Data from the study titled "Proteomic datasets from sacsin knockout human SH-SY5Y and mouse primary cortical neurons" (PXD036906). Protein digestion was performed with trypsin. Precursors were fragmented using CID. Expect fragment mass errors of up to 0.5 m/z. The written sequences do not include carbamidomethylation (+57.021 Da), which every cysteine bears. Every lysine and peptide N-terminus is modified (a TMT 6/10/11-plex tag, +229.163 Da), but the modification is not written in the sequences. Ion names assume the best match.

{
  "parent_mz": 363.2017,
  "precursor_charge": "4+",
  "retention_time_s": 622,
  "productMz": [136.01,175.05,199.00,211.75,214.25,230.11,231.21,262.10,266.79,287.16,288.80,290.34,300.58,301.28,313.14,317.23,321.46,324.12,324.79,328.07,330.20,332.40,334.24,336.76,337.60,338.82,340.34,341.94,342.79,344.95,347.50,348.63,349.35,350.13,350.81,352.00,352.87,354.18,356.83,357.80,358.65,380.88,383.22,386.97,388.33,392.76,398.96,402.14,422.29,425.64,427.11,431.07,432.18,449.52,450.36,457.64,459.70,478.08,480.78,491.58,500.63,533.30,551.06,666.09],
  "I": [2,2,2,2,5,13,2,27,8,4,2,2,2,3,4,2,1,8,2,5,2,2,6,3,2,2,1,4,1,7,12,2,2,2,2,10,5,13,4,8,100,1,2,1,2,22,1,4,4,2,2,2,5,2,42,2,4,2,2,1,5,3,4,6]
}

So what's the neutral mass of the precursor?
The neutral mass is 1448.778 Da, from (m/z − 1.00728) × 4.

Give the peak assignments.
- 392.76: y4++
- 262.10: y4+++
- 450.36: y5++
- 500.63: y6++
- 287.16: b1
- 551.06: b3
- 666.09: b4
- 402.14: b5++
- 459.70: b6++
- 432.18: b2-H2O
- 358.65: p-H2O++++

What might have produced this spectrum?
* GYTDHDRK | almost certain, 99%

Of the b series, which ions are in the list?
b1, b3, b4, b5 and b6.

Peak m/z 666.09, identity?
The peak at m/z 666.09 is assigned to b4, which represents the first 4 residues (GYTD), charge 1+.

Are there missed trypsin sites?
1 in total, after R7.